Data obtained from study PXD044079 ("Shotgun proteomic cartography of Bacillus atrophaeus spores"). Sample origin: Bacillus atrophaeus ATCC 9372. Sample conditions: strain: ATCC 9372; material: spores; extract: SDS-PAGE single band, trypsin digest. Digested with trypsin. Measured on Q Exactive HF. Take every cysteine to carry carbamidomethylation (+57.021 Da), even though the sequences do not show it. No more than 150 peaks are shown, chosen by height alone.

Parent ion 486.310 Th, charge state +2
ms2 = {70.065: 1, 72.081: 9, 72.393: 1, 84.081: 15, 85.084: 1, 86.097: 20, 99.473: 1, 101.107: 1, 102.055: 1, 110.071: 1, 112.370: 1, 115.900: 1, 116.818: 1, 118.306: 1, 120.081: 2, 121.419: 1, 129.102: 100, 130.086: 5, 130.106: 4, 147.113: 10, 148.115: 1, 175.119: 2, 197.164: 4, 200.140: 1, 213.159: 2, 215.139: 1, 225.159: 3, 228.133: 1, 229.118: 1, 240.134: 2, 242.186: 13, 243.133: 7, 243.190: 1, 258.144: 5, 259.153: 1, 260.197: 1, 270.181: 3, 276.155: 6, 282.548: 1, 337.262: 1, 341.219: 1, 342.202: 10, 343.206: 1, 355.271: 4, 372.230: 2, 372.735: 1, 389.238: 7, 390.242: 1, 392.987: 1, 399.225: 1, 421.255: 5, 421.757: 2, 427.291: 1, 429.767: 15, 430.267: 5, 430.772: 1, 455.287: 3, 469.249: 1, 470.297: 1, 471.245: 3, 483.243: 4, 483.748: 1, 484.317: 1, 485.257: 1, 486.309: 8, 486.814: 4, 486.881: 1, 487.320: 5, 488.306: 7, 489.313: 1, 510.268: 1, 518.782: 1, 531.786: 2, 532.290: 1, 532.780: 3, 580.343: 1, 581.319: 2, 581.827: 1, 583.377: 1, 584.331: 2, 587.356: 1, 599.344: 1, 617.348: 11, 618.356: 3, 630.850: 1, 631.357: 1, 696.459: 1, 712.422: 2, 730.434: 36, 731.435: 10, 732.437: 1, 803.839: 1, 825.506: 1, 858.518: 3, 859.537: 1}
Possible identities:
1. LKIEVLEK | 99%
Chemical formula: C45H82N10O13
Share of listed intensity explained: 84%
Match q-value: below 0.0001
Protein match: ABC transporter domain-containing protein (BATR1942_20275, A0ABM5M4A2)
Protein's organism: Bacillus atrophaeus
Precursor neutral mass: 970.605 Da
Order taken from the database: none
What each peak is:
147.113: y1
276.155: y2
389.238: y3
488.306: y4
617.348: y5
730.434: y6
429.767: y7++
242.186: b2
355.271: b3
484.317: b4
583.377: b5
696.459: b6
825.506: b7
129.102: y1-H2O
130.086: y1-NH3
258.144: y2-H2O
470.297: y4-H2O
599.344: y5-H2O
712.422: y6-H2O
421.255: y7-NH3++
225.159: b2-NH3
337.262: b3-H2O
486.309: precursor++
213.159: VL internal
215.139: IE-CO internal
229.118: EV internal
243.133: IE internal
342.202: IEV internal
455.287: IEVL internal
471.245: EVLE internal
72.081: V immonium
84.081: K-NH3 immonium
86.097: L/I immonium
101.107: K immonium
102.055: E immonium
85.084: K-NH3 immonium M+1
130.106: y1-H2O M+1
148.115: y1 M+1
243.190: b2 M+1
343.206: IEV internal M+1
390.242: y3 M+1
421.757: y7-NH3++ M+1
430.267: y7++ M+1
430.772: y7++ M+2
486.814: precursor++ M+1
489.313: y4 M+1
618.356: y5 M+1
731.435: y6 M+1
732.437: y6 M+2